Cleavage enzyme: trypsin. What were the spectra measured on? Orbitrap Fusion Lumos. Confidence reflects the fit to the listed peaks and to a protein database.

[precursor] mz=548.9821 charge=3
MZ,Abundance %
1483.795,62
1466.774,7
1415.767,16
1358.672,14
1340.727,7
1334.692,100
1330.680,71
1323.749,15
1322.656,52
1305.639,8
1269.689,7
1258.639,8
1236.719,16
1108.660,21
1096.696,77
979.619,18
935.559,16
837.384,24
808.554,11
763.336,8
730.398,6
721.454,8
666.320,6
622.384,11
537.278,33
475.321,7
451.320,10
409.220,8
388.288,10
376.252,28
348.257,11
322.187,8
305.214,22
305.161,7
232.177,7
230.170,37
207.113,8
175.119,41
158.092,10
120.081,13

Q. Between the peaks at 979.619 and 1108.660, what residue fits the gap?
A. Difference 129.041, in line with glutamate (E) (residue mass 129.043).

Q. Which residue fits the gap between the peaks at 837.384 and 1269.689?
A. The gap comes to 432.305. The residue that fits is lysine (K) with a TMTpro tag, residue mass 432.302.

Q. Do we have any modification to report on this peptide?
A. Yes, record a TMTpro tag on the N-terminus and a TMTpro tag on K2.

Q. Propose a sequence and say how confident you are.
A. [TMTpro]-AK[TMTpro]GNEQSFR (0.99)

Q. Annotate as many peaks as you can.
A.
175.119,y1
537.278,y4
376.252,b1
837.384,y7
305.214,cleaved tag
1108.660,b5
979.619,b4
1236.719,b6
1323.749,b7
120.081,F immonium
348.257,a1
808.554,b2
158.092,y1-NH3
409.220,y3
322.187,y2
763.336,y6-NH3
305.161,y2-NH3
1269.689,y8
666.320,y5

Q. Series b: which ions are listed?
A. b1, b2, b4, b5, b6 and b7.

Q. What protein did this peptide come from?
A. H-2 class I histocompatibility antigen, alpha chain (H2-D1, P01895), residues 24 to 32 (other genes whose proteins hold it: 5).